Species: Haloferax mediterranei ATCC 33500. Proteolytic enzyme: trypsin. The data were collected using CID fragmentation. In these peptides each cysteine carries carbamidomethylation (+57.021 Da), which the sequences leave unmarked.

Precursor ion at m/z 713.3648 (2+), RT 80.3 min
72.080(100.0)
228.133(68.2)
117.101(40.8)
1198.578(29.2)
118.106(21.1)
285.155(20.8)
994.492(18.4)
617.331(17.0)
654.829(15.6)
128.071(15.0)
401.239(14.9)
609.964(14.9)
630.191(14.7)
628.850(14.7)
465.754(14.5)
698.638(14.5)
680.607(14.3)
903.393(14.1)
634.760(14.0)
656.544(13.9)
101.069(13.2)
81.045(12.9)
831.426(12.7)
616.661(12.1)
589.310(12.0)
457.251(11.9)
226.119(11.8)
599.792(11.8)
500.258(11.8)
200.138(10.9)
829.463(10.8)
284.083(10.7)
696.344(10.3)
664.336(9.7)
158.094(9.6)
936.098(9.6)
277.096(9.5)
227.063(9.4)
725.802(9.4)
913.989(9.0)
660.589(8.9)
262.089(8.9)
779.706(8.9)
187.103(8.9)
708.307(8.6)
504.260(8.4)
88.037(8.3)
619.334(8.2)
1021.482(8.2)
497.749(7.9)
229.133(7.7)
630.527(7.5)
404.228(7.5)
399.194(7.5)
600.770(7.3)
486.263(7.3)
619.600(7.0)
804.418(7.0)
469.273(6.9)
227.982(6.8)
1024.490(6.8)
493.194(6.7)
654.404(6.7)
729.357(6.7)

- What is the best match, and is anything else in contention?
  VQGFYDVLGHYK (confidence 99%)

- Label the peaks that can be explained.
  72.08 V immonium
88.04 D immonium
101.07 Q immonium
200.14 a2
228.13 b2
285.16 b3
497.75 y8²⁺
504.26 y4
599.79 y10²⁺
617.33 y5
654.83 y11-H2O²⁺
831.43 y7
994.49 y8
1198.58 y10

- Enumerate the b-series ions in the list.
  b2 and b3.

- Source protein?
  HEAT repeat domain-containing protein (HFX_1018, I3R3C6), residues 201 to 212.

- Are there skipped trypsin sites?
  It has none.

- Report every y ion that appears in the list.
  y4, y5, y7, y8 and y10.